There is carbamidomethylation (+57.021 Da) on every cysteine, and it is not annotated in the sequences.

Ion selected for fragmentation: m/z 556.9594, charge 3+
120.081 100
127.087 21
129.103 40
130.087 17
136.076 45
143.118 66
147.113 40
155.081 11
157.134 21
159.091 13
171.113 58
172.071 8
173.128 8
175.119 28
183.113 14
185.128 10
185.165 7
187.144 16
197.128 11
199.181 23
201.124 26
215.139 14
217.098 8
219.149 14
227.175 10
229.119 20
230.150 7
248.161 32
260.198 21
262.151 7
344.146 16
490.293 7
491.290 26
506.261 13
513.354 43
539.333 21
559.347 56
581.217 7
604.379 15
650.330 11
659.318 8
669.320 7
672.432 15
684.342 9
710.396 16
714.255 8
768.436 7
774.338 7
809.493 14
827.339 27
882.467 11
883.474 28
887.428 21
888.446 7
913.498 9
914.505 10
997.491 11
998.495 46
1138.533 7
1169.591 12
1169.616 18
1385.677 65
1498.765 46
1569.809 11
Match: VALSENDMHLPTLTK
Certainty: low, 50%
Also possible: VALSENDMHLPTITK - low, 50%
I/L variants: identical fragment masses.
Neutral mass: 1667.856 Da
Explained peaks under the best match:
120.081 100 ?
127.087 21 ?
129.103 40 y1-H2O
130.087 17 y1-NH3
136.076 45 ?
143.118 66 a2
147.113 40 y1
155.081 11 ?
157.134 21 ?
159.091 13 ?
171.113 58 b2
172.071 8 ?
173.128 8 ?
175.119 28 ?
183.113 14 ?
185.128 10 ?
185.165 7 ?
187.144 16 ?
197.128 11 ?
199.181 23 ?
201.124 26 ?
215.139 14 ?
217.098 8 ?
219.149 14 ?
227.175 10 ?
229.119 20 ?
230.150 7 y2-H2O
248.161 32 y2
260.198 21 ?
262.151 7 ?
344.146 16 ?
490.293 7 ?
491.290 26 ?
506.261 13 ?
513.354 43 ?
539.333 21 ?
559.347 56 y5
581.217 7 ?
604.379 15 ?
650.330 11 ?
659.318 8 ?
669.320 7 ?
672.432 15 y6
684.342 9 y12-H2O²⁺
710.396 16 ?
714.255 8 ?
768.436 7 ?
774.338 7 ?
809.493 14 y7
827.339 27 ?
882.467 11 ?
883.474 28 ?
887.428 21 ?
888.446 7 ?
913.498 9 ?
914.505 10 ?
997.491 11 ?
998.495 46 ?
1138.533 7 ?
1169.591 12 y10
1169.616 18 ?
1385.677 65 y12
1498.765 46 y13
1569.809 11 y14

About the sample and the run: Sample organism: Enterobacter cloacae. The proteins had been digested by trypsin. Acquisition instrument: Q Exactive Plus. Multiply charged fragments may be listed at their singly charged m/z, since the data were charge-deconvoluted.